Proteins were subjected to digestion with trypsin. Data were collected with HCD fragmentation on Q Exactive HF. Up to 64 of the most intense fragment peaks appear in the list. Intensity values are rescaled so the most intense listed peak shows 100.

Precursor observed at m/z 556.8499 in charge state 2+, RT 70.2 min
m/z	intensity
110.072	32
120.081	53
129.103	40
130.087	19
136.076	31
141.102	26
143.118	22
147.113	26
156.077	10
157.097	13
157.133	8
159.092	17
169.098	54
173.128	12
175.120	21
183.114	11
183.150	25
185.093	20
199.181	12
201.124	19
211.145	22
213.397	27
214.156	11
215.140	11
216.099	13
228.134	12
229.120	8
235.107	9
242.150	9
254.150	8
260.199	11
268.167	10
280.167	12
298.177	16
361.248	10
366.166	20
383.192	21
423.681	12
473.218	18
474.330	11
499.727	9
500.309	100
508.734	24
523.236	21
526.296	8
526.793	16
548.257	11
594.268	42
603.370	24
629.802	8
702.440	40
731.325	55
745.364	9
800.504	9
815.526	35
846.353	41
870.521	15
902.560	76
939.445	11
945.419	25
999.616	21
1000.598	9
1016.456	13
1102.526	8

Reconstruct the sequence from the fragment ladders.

Taking the precursor at m/z 556.8499 with its charge of 2+, we get a neutral mass of 1111.685 Da.

y ladder, read from the C-terminal end, beginning with water plus a proton (19.018):
y1 147.113: +128.095 = K
y2 260.199: +113.086 = L/I
y3 361.248: +101.049 = T
y4 474.330: +113.082 = L/I
y5 603.370: +129.040 = E
y6 702.440: +99.070 = V
y7 815.526: +113.086 = L/I
y8 902.560: +87.034 = S
y9 999.616: +97.056 = P
Gap between the last y ion and the whole peptide (MH+): 113.08 = L/I

The b ions, taken from the N-terminus, build up from a proton (1.007):
b2 211.145: +210.138 = perhaps L/I + P (order unknown)
b3 298.177: +87.032 = S

Peptide matched to the spectrum: LPSLVEITLK, computed mass 1111.685 Da. The mass differences alone cannot distinguish L from I.

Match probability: 0.99
Identified fragments:
500.309	y9++
902.560	y8
702.440	y6
129.103	y1-H2O
815.526	y7
147.113	y1
183.150	a2
603.370	y5
211.145	b2
999.616	y9
130.087	y1-NH3
298.177	b3
280.167	b3-H2O
474.330	y4
260.199	y2
361.248	y3